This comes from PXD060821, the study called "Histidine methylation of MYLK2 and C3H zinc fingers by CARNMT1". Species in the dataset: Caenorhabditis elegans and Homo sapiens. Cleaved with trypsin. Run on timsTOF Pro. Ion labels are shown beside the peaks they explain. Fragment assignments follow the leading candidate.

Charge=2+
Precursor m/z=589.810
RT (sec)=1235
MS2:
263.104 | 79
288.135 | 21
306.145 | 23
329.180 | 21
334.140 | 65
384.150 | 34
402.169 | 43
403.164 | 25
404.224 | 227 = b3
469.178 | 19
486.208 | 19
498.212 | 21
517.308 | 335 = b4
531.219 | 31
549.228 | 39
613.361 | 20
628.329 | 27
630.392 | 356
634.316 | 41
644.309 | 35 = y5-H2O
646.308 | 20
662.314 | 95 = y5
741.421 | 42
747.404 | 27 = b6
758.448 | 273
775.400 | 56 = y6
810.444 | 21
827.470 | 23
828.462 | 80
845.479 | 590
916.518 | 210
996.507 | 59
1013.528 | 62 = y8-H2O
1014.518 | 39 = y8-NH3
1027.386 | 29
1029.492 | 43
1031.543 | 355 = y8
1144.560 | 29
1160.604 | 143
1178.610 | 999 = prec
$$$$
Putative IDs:
1. FKQLETEQR, probability 60%
2. YQELQITAGR, probability 10%
Another sequence also explains some of the peaks.